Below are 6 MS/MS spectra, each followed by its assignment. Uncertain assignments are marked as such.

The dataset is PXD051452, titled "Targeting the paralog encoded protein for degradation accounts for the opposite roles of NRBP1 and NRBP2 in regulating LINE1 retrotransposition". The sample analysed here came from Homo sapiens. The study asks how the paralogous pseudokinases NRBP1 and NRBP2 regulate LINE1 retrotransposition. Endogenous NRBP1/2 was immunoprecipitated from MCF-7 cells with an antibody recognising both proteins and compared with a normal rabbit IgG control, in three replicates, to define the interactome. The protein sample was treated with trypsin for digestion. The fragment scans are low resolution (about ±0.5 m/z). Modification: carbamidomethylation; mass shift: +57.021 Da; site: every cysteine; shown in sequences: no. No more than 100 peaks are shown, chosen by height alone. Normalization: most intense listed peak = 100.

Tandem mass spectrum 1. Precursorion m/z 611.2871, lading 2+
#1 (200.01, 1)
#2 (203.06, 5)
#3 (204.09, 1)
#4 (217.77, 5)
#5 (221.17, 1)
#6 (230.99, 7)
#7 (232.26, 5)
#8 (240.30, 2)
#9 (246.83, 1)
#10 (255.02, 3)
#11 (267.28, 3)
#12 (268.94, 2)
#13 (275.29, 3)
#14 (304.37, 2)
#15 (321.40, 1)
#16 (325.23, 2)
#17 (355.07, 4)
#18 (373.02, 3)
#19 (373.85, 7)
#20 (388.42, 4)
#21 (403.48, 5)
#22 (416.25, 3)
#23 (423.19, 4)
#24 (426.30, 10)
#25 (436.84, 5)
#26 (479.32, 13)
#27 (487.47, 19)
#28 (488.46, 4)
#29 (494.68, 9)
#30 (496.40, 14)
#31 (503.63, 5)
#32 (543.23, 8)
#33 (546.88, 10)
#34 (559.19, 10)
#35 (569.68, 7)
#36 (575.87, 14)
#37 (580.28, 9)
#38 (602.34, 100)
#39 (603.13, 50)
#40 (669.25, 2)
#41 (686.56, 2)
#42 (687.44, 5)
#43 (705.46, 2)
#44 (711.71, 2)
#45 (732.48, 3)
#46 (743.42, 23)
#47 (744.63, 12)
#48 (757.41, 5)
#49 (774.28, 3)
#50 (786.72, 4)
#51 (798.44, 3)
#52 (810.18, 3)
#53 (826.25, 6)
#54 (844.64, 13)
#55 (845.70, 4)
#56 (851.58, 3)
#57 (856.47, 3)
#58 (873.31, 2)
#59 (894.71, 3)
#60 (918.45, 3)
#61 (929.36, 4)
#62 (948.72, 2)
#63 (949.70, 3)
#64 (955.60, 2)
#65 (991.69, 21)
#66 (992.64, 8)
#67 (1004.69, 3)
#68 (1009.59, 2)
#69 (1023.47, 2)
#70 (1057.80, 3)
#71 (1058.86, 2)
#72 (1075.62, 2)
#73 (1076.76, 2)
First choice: SE[+14.0157]M[+15.9949]TPEELQK
Probability: 90%
Assignments: y2 +QK = 275.29, y3 +L = 388.42, y6 +PEE = 743.42, y7 +T = 844.64, y8 +M[+15.9949] = 991.69, y8++ = 496.40, b4 = 479.32, b9 = 1075.62, y8-H2O++ = 487.47, b6-H2O = 687.44, b8-H2O = 929.36, a2 = 203.06, prec-H2O++ = 602.34, y7 13C = 845.70, y8 13C = 992.64

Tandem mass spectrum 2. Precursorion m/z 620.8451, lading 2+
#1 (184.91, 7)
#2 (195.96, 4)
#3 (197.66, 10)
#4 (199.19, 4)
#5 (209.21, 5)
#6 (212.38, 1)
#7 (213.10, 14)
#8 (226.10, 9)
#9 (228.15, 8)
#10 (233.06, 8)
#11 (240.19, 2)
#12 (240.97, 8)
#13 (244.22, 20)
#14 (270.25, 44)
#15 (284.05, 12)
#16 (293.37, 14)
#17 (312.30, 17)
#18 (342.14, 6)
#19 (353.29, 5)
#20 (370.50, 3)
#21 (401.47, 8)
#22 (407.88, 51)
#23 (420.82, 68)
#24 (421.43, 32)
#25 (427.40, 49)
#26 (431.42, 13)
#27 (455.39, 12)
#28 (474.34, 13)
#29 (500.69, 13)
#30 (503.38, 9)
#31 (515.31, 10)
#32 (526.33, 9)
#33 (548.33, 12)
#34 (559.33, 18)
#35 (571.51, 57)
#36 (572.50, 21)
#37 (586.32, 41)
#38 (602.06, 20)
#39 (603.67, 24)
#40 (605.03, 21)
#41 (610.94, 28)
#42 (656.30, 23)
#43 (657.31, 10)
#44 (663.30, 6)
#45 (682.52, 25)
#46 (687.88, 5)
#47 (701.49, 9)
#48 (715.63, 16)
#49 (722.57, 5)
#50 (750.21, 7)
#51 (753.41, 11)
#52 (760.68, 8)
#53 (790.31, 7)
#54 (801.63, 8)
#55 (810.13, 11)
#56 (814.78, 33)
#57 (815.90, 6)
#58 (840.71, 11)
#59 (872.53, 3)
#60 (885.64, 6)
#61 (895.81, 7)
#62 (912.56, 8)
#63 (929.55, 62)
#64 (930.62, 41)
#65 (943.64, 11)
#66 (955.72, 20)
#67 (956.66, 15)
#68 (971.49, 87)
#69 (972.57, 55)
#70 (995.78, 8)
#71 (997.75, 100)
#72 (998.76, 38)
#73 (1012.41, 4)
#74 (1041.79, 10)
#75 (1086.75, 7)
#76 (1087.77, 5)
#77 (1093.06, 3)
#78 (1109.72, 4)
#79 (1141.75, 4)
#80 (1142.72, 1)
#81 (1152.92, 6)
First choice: none found

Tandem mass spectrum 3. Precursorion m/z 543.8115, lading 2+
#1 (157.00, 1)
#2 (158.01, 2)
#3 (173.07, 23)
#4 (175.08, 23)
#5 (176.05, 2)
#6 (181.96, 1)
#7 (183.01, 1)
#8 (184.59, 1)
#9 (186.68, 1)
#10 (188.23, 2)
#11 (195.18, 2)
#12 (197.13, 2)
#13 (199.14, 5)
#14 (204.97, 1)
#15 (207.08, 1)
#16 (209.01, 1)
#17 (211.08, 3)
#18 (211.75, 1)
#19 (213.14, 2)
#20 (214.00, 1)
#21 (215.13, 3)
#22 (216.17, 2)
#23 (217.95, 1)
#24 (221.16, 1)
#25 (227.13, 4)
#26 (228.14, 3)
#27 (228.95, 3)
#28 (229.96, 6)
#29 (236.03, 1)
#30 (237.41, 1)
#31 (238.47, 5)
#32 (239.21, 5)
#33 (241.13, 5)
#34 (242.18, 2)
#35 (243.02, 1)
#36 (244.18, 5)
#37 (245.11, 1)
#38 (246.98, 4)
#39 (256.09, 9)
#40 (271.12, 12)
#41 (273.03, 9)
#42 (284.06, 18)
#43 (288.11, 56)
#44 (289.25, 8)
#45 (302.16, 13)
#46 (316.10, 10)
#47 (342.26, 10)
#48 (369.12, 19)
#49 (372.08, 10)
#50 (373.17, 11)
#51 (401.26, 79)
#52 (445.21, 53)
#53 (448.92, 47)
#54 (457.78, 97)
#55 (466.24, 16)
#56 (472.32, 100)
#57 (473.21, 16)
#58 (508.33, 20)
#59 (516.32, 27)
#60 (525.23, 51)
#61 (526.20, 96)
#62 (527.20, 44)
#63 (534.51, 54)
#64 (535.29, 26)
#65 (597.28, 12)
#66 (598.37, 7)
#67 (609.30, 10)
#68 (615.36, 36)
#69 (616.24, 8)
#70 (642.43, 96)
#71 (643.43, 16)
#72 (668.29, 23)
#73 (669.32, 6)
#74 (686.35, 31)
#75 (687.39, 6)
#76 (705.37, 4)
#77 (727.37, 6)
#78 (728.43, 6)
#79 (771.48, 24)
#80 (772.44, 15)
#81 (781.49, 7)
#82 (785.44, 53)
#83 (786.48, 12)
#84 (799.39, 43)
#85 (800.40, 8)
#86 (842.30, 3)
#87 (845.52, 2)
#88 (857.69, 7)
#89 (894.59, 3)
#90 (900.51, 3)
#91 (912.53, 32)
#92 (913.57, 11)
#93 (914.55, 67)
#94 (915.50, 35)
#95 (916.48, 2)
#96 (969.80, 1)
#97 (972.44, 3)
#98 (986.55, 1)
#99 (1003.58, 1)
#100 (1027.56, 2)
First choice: TAEE[+14.0157]VAALIR
Probability: 85%
Not ruled out: TAE[+14.0157]EVAALIR [5%]
The fragments leave the site open.
Assignments (top candidate): y1 +R = 175.08, y2 +I = 288.11, y3 +L = 401.26, y4 +A = 472.32, y6 +VA = 642.43, y7 +E[+14.0157] = 785.44, y8 +E = 914.55, y8++ = 457.78, b2 +TA = 173.07, b3 +E = 302.16, b4 +E[+14.0157] = 445.21, b6 +VA = 615.36, b7 +A = 686.35, b8 +L = 799.39, b9 +I = 912.53, y2-NH3 = 271.12, b3-H2O = 284.06, b5-H2O = 526.20, b6-H2O = 597.28, b7-H2O = 668.29, b8-H2O = 781.49, b9-H2O = 894.59, prec-H2O++ = 534.51, y4 13C = 473.21, b5-H2O 13C = 527.20, b6 13C = 616.24, y6 13C = 643.43, b7 13C = 687.39, y7 13C = 786.48, b8 13C = 800.40, b9 13C = 913.57, y8 13C = 915.50

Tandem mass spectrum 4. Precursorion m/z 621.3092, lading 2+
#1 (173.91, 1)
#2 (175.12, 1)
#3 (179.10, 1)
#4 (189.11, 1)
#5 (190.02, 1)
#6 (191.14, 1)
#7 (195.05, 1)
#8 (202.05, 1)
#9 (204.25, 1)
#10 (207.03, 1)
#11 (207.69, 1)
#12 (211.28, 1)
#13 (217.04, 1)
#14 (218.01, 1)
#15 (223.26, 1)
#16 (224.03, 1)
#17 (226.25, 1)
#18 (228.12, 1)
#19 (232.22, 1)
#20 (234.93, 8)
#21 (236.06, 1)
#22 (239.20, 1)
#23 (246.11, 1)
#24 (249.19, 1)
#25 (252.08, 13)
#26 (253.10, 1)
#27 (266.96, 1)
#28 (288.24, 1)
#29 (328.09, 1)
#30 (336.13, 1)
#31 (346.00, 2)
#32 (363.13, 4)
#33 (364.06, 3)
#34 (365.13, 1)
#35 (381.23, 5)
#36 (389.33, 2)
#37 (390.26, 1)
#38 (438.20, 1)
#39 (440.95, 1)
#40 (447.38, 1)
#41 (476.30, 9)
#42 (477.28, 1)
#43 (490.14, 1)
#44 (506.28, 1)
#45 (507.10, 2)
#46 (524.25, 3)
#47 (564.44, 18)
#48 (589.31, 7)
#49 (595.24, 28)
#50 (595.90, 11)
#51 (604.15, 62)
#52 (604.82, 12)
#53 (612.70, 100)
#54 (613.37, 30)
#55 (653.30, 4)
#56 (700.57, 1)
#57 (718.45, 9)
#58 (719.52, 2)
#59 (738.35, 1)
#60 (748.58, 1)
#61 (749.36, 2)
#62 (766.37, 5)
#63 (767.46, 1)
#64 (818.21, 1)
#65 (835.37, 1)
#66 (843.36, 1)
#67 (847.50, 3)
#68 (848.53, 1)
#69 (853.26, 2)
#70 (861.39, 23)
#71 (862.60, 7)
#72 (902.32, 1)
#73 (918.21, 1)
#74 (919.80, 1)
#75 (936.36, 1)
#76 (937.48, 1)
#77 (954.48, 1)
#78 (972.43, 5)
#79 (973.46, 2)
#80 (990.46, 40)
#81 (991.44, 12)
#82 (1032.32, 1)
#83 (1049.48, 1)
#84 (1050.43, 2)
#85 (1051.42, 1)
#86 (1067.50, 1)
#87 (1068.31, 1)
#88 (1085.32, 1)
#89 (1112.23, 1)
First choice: NHEE[+14.0157]EISTLR
Probability: 90%
Assignments: y4 = 476.30, y5 +I = 589.31, y6 +E = 718.45, y7 +E[+14.0157] = 861.39, y8 +E = 990.46, y9++ +H = 564.44, b2 +NH = 252.08, b3 +E = 381.23, b4 +E[+14.0157] = 524.25, b5 +E = 653.30, b6 +I = 766.37, y8-H2O = 972.43, b3-H2O = 363.13, b6-NH3 = 749.36, prec-H2O++ = 612.70, y4 13C = 477.28, y6 13C = 719.52, b6 13C = 767.46, y8 13C = 991.44

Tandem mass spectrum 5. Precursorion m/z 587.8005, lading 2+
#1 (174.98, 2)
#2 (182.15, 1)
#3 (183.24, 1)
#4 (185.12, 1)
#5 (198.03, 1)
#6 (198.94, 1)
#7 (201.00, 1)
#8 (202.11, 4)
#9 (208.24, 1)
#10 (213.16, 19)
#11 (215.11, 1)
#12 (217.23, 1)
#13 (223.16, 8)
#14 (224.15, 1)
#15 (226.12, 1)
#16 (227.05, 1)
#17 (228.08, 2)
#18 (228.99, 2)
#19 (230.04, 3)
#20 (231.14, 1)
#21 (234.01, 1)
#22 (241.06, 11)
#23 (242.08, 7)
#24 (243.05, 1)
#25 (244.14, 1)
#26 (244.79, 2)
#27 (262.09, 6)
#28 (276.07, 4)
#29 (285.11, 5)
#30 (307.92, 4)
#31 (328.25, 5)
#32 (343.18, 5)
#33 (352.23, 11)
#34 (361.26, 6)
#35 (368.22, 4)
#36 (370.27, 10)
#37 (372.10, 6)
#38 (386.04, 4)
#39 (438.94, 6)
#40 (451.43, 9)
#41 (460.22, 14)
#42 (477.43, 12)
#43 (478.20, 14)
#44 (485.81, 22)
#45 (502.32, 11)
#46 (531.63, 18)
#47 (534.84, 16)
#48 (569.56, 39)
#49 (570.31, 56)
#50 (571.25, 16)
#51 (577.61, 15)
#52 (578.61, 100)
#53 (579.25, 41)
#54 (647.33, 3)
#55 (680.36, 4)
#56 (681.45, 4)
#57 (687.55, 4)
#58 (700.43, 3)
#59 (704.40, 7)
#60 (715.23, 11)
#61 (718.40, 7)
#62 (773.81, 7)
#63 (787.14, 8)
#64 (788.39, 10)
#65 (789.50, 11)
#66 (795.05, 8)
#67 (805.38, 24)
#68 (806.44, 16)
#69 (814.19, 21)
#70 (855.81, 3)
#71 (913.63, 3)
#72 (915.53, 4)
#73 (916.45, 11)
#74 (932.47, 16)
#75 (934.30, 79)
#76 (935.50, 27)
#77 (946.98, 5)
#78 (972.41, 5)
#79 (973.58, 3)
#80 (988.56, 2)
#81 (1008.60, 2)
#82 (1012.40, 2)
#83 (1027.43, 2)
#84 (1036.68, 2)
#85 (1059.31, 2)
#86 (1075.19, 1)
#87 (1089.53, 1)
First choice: [+26.0157]-ITESEEVVSR
Probability: 70%
Assignments: y1 +R = 174.98, y2 +S = 262.09, y3 +V = 361.26, y4 +V = 460.22, y6 +EE = 718.40, y7 +S = 805.38, y8 +E = 934.30, b2 +[+26.0157]-IT = 241.06, b3 +E = 370.27, b6 +SEE = 715.23, b7 +V = 814.19, y3-H2O = 343.18, y7-NH3 = 788.39, y8-H2O = 916.45, b2-H2O = 223.16, b3-H2O = 352.23, a2 = 213.16, a9 = 972.41, prec-H2O++ = 578.61, y7 13C = 806.44

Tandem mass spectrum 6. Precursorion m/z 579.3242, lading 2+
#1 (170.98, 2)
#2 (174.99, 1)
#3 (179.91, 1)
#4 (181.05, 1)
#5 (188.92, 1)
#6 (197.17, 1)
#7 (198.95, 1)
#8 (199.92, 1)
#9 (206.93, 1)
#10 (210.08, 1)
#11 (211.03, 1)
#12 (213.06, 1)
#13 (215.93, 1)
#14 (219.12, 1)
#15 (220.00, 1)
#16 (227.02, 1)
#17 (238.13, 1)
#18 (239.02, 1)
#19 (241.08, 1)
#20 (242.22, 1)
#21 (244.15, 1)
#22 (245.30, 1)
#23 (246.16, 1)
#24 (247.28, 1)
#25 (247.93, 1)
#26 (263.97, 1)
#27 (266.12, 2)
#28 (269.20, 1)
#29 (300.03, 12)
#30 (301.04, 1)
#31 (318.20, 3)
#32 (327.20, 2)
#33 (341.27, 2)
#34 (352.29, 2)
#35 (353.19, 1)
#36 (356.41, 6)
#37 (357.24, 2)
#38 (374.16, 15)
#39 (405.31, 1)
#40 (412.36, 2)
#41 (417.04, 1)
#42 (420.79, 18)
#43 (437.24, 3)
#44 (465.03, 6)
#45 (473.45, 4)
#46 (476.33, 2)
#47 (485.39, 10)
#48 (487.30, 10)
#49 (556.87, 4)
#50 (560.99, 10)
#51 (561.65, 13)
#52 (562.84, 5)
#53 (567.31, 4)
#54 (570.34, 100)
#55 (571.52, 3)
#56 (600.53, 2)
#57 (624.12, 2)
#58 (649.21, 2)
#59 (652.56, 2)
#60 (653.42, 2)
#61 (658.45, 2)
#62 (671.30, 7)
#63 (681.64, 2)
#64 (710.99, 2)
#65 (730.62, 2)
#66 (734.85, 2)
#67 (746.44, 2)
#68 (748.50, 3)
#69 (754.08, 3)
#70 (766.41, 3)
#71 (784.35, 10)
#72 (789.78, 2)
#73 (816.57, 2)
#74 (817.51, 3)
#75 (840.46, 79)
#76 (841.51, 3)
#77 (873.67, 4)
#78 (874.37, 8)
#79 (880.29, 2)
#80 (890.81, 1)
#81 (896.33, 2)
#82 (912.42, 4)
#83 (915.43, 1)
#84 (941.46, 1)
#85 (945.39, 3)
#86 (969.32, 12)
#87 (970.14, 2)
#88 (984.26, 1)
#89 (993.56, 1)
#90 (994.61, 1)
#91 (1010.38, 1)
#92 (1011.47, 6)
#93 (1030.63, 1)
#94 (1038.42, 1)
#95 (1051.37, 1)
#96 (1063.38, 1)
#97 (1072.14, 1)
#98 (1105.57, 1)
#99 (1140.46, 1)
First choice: STEPE[+14.0157]LIQVK
Probability: 85%
Assignments: y3 +QVK = 374.16, y4 +I = 487.30, y7 +PE[+14.0157]L = 840.46, y7++ = 420.79, y8 +E = 969.32, y8++ = 485.39, b3 +STE = 318.20, b6 +PE[+14.0157]L = 671.30, b7 +I = 784.35, b8 +Q = 912.42, b9 +V = 1011.47, b3-H2O = 300.03, b7-H2O = 766.41, prec-H2O++ = 570.34, y7 13C = 841.51, y8 13C = 970.14